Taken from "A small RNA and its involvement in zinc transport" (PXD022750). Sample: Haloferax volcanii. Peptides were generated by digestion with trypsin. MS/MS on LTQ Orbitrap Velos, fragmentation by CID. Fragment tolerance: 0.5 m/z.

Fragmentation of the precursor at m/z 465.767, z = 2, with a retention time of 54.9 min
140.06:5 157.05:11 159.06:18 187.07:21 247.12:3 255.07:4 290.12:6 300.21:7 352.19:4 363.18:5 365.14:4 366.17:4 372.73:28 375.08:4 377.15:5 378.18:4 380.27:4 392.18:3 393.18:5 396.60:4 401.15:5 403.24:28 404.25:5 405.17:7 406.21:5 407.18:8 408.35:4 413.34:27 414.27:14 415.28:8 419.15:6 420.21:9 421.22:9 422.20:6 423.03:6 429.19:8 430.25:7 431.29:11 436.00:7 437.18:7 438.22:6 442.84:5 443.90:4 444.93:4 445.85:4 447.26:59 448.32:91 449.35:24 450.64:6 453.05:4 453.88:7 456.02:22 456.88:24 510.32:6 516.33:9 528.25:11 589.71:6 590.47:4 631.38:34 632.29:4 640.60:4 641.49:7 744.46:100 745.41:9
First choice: SVIDIIDR - secure
PTMs: none
Monoisotopic mass: 929.5182 Da
Share of listed intensity explained: 46%
Cleavages seen: 5 of 7
Peak identities:
* 290.12 = y2
* 403.24 = y3
* 516.33 = y4
* 631.38 = y5
* 744.46 = y6
* 372.73 = y6^2+
* 187.07 = b2
* 300.21 = b3
* 415.28 = b4
* 528.25 = b5
* 641.49 = b6
* 157.05 = y1-H2O
* 413.34 = y7-H2O^2+
* 510.32 = b5-H2O
* 159.06 = a2
* 456.88 = precursor-H2O^2+
* 404.25 = y3 13C
* 632.29 = y5 13C
* 745.41 = y6 13C